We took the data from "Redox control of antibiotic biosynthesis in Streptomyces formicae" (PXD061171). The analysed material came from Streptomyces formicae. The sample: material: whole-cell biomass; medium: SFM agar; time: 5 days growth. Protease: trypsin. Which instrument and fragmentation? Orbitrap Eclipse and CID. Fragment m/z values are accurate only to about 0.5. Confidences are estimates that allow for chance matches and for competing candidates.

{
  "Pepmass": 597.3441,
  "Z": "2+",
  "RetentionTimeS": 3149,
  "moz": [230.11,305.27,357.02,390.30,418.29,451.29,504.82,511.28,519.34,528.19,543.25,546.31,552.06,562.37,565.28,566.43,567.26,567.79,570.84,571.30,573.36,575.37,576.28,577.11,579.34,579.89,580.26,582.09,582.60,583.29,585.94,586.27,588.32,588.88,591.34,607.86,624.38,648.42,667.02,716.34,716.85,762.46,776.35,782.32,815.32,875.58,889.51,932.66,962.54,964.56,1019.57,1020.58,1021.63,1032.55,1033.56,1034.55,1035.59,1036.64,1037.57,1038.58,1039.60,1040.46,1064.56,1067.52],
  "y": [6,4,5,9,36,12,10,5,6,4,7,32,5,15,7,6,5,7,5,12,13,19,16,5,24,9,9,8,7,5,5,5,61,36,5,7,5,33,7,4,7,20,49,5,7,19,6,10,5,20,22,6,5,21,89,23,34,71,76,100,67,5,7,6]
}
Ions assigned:
* 390.30 = a(1)
* 418.29 = b(1)
* 519.34 = b(2)
* 546.31 = y(5)
* 588.32 = p-H2O²⁺
* 648.42 = b(3)
* 762.46 = b(4)
* 776.35 = y(7)
* 875.58 = b(5)
* 932.66 = b(6)
* 1019.57 = b(7)
* 1020.58 = b(7) isotope
Peptide matches:
#1 [+304.2071]-ITENLGSR - 99%
Modifications: a TMTpro tag on the N-terminus
Calculated mass: 1192.6736 Da
Precursor error: +0.0 ppm
Share of listed intensity explained: 26%
Bonds covered: 7 of 7
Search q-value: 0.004
From protein: NADPH:quinone reductase (KY5_7001, A0A291QJW8)
Position in protein: 274-281
Organism: Streptomyces formicae
Stretches of unproven order: none